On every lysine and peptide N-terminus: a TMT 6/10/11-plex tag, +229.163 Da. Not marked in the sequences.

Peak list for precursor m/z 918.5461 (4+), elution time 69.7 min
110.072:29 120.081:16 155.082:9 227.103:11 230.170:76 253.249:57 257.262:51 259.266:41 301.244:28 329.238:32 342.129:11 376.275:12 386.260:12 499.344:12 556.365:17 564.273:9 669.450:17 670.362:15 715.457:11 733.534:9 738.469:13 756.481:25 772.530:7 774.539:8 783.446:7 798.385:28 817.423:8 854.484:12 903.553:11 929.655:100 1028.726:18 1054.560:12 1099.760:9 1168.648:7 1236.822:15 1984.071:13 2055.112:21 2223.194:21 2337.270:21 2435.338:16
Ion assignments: y1 +K = 376.275, y2 +K = 733.534, y4 +PV = 929.655, y5 +V = 1028.726, y6 +A = 1099.760, y7 +H = 1236.822, b1 +V = 329.238, b4 +PED = 670.362, b5 +L = 783.446, b6 +A = 854.484, b8 +EA = 1054.560, b14 = 1984.071, b15 +A = 2055.112, b17 +PA = 2223.194, b18 2+ +I = 1168.648, b19 +V = 2435.338, a1 = 301.244, internal PE = 227.103, internal PED = 342.129, immonium H = 110.072, whole tag = 230.170
Peptide candidates: {"VPEDLAEAITDNKEAPAIVHAVPVKK": "99%"}
Formula: C155[13C]16H284N36[15N]4O47
Explained intensity: 56%
Bond coverage: 15 of 25
Species: Pisum sativum

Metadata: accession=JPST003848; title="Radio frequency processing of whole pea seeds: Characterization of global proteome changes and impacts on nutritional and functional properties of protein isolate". Sample: Lathyrus oleraceus subsp. oleraceus. The sample: material: seed protein isolate. Cleavage enzyme: trypsin. Spectrometer: Q Exactive.